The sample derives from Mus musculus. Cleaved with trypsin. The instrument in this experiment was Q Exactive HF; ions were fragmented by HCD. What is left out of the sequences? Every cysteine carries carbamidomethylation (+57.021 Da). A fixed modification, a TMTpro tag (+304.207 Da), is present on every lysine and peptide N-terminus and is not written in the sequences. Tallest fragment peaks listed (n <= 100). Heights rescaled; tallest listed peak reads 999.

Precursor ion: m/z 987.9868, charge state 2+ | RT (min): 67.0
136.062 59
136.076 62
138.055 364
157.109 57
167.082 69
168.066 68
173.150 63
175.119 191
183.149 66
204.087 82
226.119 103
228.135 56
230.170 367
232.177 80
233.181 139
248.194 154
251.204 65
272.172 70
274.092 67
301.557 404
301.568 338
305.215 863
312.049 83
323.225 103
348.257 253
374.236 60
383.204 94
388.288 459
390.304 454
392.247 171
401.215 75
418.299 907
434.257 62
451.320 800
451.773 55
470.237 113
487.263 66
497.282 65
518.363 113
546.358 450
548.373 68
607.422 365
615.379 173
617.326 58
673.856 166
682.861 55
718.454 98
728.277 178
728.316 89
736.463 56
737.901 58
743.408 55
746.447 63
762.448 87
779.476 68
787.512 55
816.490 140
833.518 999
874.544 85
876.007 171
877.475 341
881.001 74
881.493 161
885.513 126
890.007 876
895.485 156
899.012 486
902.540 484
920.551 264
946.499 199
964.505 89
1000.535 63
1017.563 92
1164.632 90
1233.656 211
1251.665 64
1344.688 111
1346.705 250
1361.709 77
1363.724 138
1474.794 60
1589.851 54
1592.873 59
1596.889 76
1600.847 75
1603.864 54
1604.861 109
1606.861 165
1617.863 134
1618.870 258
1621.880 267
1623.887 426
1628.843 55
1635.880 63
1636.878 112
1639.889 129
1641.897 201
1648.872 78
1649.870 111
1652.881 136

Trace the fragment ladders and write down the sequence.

Neutral precursor mass: 1973.959 Da, from m/z 987.9868 at charge 2+.

y series, read from the C-terminus, beginning at water plus a proton (19.018):
y1 451.320: +432.302 = K(+304.21)
y2 607.422: +156.102 = R
y3 736.463: +129.041 = E
y4 833.518: +97.055 = P
Whole peptide (MH+) minus the last y ion: 1141.45 = a gap, left open

b ions, from the N-terminus, starting at a proton (1.007):
b1 418.299: +417.292 = L/I with the terminal +304.21
b2 546.358: +128.059 = Q

Between the cleavages of b 546.358 and y 833.518, by the precursor mass: 596.10 = a gap, left open

Partial sequence: LQ{596.10}PERK. Any L could be I.

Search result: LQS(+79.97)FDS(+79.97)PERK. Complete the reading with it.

596.10: S(+79.97)FDS(+79.97), 596.092 by calculation
Its calculated mass is 1973.951 Da, and the precursor gives 1973.959.

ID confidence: 99%
Fragment assignments: [(451.32, "y1"), (607.42, "y2"), (736.46, "y3"), (833.52, "y4"), (418.30, "b1"), (546.36, "b2"), (718.45, "y3-H2O"), (816.49, "y4-NH3"), (902.54, "y5-H3PO4"), (451.77, "y5-H3PO4(2+)"), (1017.56, "y6-H3PO4"), (1164.63, "y7-H3PO4"), (615.38, "b3-H3PO4"), (762.45, "b4-H3PO4"), (877.48, "b5-H3PO4"), (390.30, "a1"), (518.36, "a2"), (383.20, "int. PER"), (305.22, "cleaved tag")]